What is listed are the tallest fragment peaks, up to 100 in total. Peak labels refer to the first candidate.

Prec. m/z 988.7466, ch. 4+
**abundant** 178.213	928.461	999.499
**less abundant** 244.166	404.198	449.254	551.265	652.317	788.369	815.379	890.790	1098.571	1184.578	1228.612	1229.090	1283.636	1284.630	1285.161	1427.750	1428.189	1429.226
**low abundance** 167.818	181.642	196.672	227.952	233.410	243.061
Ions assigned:
m/z 244.166: y(2)
m/z 404.198: y(3)
m/z 551.265: y(4)
m/z 652.317: y(5)
m/z 815.379: y(6)
m/z 928.461: y(7)
m/z 999.499: y(8)
m/z 1098.571: y(9)
m/z 1283.636: y(11)
m/z 788.369: b(8)
m/z 1284.630: b(23) 2+
m/z 1228.612: y(22)-NH3 2+
Peptide: AGQEMSLAALK[GG]QHDPYITSIADLTGQVALYTFC[Carbamidomethyl]PK [0.90]
Modifications: a diglycine remnant of ubiquitin on K11 and carbamidomethylation on C33 | Elemental formula: C175H275N45O55S2 | Calculated monoisotopic mass: 3950.9547 Da | Matched intensity: 47% | Backbone bonds with an ion: 11 of 34 | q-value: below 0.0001 | Source protein: mRNA-decapping enzyme 1A (DCP1A, Q9NPI6) | Order not fixed by the main ion series: A1-A8, A9-L23, G25-Q26, P34-K35

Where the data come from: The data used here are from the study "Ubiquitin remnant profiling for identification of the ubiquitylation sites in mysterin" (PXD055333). The material is from Homo sapiens. For digestion, trypsin was used. Measured on Orbitrap Fusion Lumos (HCD).